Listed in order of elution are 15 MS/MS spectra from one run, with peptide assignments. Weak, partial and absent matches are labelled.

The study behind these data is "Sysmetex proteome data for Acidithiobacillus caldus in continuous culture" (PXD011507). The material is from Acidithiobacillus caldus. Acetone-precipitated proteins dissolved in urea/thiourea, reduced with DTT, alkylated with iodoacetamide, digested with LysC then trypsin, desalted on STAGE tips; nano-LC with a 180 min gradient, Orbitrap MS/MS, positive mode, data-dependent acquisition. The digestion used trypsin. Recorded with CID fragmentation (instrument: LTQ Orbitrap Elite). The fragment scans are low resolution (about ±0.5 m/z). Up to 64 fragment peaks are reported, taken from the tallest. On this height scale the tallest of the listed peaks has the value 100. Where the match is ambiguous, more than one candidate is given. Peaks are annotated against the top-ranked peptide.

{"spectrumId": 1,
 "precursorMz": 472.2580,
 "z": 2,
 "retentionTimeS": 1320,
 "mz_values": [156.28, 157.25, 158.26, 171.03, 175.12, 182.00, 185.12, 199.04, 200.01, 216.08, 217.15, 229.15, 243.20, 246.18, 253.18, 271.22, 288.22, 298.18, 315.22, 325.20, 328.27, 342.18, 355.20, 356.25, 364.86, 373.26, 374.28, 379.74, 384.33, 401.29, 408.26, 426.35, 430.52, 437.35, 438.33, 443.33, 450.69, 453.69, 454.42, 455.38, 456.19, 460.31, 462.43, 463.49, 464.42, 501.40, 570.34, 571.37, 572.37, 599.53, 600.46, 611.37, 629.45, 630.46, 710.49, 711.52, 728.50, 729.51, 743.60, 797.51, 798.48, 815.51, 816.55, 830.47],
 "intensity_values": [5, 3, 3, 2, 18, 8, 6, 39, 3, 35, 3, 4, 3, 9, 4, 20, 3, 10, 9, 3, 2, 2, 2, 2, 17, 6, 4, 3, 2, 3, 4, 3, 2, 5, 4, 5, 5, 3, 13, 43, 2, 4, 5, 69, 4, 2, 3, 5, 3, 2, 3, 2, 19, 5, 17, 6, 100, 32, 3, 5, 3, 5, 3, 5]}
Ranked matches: not identified

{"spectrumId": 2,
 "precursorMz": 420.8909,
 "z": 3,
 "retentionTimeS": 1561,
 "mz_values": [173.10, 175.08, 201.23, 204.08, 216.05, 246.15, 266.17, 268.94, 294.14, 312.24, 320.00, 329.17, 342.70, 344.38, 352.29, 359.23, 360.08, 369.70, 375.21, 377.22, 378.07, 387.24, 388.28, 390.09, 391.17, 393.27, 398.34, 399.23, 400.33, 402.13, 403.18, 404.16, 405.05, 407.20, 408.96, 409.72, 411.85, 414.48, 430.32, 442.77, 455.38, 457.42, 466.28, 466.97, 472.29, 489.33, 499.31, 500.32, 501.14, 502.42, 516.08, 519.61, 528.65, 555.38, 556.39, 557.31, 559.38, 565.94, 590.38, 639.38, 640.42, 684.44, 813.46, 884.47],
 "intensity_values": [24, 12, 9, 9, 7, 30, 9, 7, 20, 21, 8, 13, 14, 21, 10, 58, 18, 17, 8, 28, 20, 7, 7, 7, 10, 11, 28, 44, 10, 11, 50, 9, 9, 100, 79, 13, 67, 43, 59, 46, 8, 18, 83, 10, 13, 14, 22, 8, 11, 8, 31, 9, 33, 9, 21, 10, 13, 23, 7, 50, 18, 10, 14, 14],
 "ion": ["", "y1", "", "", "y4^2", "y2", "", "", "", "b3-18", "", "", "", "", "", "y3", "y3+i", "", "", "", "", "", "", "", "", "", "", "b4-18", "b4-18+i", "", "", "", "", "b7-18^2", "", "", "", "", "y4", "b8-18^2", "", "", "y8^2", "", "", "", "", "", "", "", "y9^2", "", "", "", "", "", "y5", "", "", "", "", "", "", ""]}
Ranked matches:
  ETVSREEAIAR (confident, 99%)
Precursor error: +3.1 ppm | Order not shown by the fragments: E1-T2, S4-E6

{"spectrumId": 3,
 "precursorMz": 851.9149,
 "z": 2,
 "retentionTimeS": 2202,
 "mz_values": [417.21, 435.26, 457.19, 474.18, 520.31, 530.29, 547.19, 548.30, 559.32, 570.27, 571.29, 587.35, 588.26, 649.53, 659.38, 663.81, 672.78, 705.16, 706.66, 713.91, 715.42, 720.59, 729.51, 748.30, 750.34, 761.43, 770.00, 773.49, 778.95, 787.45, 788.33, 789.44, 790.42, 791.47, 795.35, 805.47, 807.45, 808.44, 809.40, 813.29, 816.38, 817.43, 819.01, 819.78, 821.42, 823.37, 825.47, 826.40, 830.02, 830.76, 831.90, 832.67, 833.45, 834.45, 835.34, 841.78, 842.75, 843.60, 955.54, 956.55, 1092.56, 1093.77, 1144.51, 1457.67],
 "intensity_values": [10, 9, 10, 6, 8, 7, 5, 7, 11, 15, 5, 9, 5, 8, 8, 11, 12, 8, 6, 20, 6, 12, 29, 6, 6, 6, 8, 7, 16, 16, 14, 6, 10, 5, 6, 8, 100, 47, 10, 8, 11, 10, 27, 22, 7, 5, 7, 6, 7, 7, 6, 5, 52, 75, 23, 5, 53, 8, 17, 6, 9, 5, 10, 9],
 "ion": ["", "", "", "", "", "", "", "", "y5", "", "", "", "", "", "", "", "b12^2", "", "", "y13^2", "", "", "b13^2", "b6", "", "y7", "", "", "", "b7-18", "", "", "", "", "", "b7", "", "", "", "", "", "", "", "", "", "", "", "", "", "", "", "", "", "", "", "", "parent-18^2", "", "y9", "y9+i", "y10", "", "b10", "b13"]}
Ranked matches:
  FEGNYHGHSDSLLVK (probable, 90%)
Precursor error: +2.4 ppm | Order not shown by the fragments: F1-E2, G3-Y5, S9-D10, S11-L12, V14-K15

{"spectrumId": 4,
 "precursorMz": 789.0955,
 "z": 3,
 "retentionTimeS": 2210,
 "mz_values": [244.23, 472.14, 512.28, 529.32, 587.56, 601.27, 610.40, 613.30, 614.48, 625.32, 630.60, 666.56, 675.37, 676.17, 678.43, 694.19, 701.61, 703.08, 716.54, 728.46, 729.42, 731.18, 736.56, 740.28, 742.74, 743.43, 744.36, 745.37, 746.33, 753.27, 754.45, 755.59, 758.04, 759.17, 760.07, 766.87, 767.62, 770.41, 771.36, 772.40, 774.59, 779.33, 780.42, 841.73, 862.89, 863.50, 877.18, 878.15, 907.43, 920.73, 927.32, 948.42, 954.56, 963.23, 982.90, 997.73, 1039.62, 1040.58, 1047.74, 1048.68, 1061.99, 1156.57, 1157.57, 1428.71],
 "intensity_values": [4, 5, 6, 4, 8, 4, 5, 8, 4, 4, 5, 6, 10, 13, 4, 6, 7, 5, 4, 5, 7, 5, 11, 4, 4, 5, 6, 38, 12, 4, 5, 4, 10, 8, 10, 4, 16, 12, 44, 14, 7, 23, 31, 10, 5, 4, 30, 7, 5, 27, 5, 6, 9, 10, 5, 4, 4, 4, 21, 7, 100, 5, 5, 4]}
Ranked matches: unassigned

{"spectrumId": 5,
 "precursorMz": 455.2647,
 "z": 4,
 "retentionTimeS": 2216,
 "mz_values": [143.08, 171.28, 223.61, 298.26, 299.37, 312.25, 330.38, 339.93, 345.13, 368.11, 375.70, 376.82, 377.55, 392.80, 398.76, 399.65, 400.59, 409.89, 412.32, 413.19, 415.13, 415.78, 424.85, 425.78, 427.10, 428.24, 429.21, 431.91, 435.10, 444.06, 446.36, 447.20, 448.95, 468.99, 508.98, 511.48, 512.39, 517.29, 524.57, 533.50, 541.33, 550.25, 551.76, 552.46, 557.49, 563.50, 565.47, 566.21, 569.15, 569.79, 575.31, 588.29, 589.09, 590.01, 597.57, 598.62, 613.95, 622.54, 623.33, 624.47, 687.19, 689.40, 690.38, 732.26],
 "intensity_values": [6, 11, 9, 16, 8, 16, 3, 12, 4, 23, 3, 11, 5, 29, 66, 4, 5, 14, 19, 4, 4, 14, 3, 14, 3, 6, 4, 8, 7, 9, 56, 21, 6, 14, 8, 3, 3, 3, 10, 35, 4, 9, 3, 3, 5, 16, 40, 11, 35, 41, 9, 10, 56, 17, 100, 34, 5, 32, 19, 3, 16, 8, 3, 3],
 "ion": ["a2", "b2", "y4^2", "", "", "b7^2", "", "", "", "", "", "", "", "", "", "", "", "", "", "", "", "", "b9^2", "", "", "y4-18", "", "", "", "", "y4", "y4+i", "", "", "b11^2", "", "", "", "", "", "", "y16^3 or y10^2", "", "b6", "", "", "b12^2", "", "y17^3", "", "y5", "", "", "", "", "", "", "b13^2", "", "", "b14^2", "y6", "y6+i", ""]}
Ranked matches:
  LGGKPVAPKAPLNEPMAK (confident, 99%)
Precursor error: +3.5 ppm | Order not shown by the fragments: G3-V6, P8-K9, A10-P11, P15-K18

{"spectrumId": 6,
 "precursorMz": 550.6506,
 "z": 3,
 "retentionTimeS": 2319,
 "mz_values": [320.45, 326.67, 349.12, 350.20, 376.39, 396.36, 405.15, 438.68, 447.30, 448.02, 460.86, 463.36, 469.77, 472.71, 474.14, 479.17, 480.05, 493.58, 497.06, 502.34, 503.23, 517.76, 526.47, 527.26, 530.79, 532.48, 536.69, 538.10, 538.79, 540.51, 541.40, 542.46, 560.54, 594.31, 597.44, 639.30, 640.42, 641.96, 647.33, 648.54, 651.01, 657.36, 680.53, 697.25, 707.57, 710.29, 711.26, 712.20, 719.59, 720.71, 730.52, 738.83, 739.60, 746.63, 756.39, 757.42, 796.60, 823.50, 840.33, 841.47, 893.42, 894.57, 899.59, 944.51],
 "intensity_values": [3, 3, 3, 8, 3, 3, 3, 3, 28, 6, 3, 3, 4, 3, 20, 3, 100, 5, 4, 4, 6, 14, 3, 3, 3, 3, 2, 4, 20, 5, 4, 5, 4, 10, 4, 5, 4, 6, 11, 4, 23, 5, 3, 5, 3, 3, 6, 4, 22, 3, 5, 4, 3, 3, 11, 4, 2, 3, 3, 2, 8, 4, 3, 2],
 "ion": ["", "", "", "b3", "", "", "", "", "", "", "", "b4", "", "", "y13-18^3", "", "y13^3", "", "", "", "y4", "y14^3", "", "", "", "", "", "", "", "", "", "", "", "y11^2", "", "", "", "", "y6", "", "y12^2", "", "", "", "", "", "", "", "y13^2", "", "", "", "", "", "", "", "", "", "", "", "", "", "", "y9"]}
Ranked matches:
  VLHLDKPTVSGQSLR (confident, 99%)
Precursor error: +2.4 ppm | Order not shown by the fragments: D5-K6, P7-V9, S10-G11, Q12-R15

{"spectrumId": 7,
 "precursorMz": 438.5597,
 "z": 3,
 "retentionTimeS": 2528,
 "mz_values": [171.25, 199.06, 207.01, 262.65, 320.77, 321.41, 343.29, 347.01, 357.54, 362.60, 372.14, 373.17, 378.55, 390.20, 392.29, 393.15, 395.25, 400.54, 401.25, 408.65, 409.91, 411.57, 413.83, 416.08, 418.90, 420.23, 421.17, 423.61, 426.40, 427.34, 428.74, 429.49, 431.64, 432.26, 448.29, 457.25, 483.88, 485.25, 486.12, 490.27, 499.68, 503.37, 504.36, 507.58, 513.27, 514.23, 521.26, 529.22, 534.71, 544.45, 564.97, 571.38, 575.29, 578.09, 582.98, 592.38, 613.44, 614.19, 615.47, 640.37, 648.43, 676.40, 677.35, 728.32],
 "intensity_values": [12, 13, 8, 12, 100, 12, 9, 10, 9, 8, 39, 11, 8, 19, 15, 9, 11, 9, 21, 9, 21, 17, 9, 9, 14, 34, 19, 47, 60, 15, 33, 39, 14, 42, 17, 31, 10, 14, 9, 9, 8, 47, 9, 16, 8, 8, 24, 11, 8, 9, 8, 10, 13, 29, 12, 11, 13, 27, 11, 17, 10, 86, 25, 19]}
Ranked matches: not identified

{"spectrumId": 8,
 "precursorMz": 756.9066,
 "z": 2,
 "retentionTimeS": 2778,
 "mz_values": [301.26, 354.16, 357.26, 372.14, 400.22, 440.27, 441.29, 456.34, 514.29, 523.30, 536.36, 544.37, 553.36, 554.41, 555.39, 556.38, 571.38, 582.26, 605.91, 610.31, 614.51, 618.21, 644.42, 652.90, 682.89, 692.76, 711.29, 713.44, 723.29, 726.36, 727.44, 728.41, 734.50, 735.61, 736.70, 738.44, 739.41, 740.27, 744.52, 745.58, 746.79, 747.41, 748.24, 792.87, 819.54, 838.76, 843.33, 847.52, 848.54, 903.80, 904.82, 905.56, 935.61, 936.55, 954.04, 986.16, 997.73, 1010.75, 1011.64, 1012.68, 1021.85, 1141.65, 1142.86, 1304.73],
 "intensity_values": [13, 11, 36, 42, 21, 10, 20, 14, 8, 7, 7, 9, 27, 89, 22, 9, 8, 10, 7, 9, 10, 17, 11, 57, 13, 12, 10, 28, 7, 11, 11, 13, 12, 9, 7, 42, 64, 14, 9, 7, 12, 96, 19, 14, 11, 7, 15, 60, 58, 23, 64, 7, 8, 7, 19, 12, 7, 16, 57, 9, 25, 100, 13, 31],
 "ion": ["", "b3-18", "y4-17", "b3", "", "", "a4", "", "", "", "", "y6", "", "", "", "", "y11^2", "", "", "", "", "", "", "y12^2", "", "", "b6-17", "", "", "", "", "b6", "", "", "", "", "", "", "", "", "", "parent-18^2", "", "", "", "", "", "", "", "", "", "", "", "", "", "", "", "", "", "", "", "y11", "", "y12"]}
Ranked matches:
  AHYPQMQIGLVGAK (possible, 40%)
  other (possible, 60%)

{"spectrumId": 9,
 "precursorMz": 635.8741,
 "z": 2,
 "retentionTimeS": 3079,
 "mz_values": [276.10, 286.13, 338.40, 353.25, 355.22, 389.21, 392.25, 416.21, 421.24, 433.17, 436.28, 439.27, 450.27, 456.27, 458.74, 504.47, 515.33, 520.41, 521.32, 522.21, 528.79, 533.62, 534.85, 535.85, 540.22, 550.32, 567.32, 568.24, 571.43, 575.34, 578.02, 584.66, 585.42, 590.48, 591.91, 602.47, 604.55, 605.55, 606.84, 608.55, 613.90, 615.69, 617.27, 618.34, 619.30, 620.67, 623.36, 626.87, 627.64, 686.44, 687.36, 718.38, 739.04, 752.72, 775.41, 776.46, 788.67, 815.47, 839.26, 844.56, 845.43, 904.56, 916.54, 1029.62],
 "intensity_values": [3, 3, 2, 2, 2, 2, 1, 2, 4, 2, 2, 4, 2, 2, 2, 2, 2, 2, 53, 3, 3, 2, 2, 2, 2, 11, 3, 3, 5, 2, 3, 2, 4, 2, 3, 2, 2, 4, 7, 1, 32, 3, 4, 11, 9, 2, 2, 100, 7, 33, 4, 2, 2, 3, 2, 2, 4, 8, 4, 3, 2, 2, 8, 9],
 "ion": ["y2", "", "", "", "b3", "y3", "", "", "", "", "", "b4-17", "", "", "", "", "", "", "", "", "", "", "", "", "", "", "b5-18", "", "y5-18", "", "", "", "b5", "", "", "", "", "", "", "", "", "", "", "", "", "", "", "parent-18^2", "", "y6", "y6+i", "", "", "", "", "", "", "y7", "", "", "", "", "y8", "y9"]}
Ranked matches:
  QILTEPSLLTR (probable, 95%)
Precursor error: +3.5 ppm | Order not shown by the fragments: Q1-I2, P6-L8, T10-R11

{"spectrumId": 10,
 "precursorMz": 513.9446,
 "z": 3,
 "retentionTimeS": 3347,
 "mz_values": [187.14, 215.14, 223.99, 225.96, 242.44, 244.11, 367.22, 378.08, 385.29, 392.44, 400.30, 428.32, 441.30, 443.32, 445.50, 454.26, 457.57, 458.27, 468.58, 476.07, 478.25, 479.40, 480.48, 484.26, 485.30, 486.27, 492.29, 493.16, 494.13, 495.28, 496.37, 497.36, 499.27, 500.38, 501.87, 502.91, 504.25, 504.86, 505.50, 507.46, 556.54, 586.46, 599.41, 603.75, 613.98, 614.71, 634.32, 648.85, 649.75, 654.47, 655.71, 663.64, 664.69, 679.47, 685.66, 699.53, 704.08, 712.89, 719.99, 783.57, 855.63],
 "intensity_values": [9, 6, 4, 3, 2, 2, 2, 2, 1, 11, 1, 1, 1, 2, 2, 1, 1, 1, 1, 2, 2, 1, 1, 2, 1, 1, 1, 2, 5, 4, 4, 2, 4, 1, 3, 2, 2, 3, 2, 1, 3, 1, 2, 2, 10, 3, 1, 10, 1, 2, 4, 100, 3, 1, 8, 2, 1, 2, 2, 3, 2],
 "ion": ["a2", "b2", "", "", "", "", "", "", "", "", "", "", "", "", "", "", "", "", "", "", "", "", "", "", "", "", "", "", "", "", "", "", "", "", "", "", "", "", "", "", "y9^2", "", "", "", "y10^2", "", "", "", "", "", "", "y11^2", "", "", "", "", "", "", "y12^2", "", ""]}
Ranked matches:
  TLVDLATWQDLHK (possible, 50%)
  other (possible, 50%)

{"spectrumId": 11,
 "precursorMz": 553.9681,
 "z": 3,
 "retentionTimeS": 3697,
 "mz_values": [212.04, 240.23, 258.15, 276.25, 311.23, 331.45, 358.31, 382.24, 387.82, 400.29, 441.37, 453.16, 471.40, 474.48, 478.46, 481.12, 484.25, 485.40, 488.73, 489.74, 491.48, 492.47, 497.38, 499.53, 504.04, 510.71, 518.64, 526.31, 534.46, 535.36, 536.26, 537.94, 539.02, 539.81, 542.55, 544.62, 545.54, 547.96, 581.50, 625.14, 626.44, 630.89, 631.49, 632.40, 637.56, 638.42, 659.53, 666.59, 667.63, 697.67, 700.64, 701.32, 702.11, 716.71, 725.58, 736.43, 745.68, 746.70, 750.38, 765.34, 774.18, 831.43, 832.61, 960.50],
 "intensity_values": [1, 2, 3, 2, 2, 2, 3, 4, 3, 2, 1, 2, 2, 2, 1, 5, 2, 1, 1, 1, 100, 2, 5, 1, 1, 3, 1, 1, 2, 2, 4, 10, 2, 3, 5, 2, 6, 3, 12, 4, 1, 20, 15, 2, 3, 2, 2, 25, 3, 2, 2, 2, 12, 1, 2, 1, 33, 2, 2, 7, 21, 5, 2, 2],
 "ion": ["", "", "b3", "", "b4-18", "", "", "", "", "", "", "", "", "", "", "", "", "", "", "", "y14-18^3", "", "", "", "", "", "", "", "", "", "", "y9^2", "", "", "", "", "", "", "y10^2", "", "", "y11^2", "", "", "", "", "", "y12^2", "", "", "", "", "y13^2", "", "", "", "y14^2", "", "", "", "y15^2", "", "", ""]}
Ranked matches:
  LGSAAVSGLLAEMERR (confident, 99%)
Precursor error: +3.1 ppm | Order not shown by the fragments: G8-R16

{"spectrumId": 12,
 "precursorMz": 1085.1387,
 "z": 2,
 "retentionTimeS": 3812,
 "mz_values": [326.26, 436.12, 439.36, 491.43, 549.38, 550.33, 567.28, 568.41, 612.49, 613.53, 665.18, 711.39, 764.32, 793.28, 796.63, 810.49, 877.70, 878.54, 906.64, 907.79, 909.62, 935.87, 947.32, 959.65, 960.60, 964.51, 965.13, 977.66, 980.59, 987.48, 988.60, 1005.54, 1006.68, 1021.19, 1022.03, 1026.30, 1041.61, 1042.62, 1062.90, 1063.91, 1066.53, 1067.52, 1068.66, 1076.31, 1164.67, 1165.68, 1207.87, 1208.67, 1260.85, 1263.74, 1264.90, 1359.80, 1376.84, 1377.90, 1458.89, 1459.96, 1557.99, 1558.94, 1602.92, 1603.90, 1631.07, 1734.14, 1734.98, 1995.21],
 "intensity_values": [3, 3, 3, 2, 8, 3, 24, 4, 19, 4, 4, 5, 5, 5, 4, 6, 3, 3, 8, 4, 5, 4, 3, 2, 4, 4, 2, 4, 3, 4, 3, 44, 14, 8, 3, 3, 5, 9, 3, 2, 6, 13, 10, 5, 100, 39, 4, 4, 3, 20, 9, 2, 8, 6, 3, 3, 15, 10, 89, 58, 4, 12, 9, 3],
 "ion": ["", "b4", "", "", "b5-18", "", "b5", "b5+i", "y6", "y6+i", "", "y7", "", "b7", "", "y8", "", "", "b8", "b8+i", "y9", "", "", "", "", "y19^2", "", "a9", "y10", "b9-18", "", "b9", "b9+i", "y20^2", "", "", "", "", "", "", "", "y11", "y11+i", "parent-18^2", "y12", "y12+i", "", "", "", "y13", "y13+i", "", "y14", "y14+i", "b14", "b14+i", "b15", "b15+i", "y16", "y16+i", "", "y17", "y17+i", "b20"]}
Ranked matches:
  KLGHMPELVPSAVVVPAGIVR (confident, 99%)
Precursor error: +5.8 ppm | Order not shown by the fragments: G3-H4, P6-E7, P16-V20

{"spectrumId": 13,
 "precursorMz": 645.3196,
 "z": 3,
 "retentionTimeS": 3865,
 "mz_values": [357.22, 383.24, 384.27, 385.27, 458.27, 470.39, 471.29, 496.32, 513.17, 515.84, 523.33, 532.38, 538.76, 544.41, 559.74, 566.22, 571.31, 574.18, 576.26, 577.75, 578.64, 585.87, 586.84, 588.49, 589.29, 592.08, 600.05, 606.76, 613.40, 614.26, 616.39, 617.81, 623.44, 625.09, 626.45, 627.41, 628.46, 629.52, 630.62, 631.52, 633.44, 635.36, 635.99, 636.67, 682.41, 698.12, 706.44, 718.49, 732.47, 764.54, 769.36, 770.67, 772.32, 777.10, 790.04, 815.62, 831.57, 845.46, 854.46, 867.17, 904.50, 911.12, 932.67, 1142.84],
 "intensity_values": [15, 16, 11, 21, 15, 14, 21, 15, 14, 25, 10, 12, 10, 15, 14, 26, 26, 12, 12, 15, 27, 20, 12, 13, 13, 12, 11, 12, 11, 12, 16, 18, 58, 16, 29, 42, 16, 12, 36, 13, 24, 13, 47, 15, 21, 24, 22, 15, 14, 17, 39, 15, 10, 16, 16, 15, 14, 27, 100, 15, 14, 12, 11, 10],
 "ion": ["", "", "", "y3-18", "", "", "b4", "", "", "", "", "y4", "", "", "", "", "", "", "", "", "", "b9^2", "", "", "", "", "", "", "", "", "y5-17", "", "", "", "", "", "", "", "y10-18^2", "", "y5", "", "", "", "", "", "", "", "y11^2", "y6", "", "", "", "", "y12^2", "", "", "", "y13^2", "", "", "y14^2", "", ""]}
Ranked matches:
  ILEDWRDELMTEVER (probable, 90%)
Precursor error: +6.1 ppm | Order not shown by the fragments: W5-L9, E12-R15

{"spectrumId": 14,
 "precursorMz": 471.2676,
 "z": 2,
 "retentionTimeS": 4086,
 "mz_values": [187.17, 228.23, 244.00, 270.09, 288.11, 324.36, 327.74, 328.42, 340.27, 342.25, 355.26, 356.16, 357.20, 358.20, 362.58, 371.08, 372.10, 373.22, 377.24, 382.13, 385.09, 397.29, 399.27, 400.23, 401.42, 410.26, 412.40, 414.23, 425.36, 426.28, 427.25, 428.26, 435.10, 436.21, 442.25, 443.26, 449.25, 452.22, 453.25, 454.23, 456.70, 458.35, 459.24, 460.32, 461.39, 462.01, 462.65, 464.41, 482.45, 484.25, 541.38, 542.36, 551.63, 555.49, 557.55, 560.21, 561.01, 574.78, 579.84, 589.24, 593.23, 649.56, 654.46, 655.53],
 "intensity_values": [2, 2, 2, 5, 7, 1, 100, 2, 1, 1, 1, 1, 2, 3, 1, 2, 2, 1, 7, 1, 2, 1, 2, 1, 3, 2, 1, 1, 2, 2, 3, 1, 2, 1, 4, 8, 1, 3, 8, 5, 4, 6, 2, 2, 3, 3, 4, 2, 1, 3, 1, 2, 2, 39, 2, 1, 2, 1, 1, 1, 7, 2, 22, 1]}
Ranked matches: not identified

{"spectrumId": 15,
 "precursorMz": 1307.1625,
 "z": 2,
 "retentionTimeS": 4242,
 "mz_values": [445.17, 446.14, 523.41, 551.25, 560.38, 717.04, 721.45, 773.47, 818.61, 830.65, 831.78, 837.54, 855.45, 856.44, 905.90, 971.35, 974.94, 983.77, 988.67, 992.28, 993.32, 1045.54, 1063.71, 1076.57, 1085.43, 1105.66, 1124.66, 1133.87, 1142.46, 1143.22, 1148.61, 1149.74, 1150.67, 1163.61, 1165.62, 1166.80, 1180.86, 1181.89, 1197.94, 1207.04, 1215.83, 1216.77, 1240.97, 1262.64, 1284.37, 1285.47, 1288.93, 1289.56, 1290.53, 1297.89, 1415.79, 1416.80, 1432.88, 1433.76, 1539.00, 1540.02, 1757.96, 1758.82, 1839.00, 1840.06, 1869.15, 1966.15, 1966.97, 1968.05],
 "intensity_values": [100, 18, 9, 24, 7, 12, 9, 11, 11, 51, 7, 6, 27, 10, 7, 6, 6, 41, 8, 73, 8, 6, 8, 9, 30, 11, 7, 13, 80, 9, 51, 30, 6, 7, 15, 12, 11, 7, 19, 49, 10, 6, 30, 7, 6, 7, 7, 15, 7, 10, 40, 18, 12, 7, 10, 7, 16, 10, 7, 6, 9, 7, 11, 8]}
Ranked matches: no reliable match